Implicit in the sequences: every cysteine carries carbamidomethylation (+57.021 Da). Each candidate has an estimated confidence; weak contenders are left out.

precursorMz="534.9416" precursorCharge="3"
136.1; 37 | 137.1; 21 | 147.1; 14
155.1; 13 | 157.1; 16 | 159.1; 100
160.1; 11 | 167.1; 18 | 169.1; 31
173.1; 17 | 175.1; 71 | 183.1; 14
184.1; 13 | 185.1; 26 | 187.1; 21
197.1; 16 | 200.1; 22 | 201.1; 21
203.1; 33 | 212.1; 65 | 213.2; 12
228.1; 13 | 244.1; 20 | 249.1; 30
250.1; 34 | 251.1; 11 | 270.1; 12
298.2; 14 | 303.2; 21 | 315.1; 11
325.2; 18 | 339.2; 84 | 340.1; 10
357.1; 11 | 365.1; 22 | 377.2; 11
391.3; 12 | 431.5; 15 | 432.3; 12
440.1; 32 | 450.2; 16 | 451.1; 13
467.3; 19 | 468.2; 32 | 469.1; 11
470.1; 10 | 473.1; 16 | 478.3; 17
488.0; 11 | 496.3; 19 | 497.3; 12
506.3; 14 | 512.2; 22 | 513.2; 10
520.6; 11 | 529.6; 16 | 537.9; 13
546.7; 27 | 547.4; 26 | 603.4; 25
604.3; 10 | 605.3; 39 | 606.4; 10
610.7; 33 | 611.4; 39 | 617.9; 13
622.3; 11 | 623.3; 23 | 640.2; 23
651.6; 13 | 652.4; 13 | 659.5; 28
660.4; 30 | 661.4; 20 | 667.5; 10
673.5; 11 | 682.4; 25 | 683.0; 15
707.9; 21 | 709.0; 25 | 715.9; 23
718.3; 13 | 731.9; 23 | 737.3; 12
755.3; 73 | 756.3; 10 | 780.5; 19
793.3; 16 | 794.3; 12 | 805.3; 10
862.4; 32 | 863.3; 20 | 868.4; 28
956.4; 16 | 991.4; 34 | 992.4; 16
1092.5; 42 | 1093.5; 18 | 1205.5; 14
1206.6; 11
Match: SVPNLTEGSLHEPGR[Label:13C(6)15N(4)] [99%]
Formula: C61[13C]6H109N17[15N]4O24
Monoisotopic mass: 1601.8037 Da
Precursor mass error: -0.5 ppm
Explained intensity: 33%
Bond coverage: 12 of 14
Taxon: Homo sapiens
Measured neutral mass: 1601.803 Da
Order not fixed by the main ion series: S1-V2, P13-G14
Peak labels: 185.1 y1, 339.2 y3, 468.2 y4, 605.3 y5, 718.3 y6, 805.3 y7, 862.4 y8, 991.4 y9, 496.3 y9++, 1092.5 y10, 546.7 y10++, 1205.5 y11, 603.4 y11++, 660.4 y12++, 709.0 y13++, 187.1 b2, 167.1 y1-H2O, 450.2 y4-H2O, 169.1 b2-H2O, 159.1 a2, 469.1 y4 isotope, 606.4 y5 isotope, 863.3 y8 isotope, 992.4 y9 isotope, 1093.5 y10 isotope, 1206.6 y11 isotope

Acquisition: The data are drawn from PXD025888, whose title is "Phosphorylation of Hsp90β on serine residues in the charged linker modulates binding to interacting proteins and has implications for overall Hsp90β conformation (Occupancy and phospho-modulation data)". The sample originates from Homo sapiens. Source instrument: Orbitrap Fusion. MS2 resolution: low (0.5 m/z tolerance).